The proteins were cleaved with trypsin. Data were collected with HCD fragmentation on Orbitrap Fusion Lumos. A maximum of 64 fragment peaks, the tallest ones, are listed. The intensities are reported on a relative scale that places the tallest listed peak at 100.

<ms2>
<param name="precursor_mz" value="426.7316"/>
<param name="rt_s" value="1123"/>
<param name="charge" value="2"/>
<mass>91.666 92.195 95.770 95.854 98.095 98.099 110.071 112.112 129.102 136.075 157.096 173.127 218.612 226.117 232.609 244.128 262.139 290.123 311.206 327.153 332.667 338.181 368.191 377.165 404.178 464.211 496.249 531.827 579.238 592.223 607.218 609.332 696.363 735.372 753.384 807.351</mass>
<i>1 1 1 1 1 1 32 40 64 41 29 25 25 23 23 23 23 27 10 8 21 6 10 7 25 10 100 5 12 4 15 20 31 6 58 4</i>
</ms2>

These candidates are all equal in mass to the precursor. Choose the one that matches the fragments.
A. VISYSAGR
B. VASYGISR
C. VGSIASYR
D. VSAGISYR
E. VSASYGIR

C, peptide VGSIASYR. b and y ions that find a matching peak: 1 for A, 1 for B, 7 for C, 2 for D and 1 for E.

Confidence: 99%
Identified fragments:
338.18 y2+
496.25 y4+
609.33 y5+
696.36 y6+
753.38 y7+
157.10 b2+
244.13 b3+
735.37 y7-H2O+
368.19 y7-H2O++
226.12 b3-H2O+
129.10 a2+
136.08 imm. Y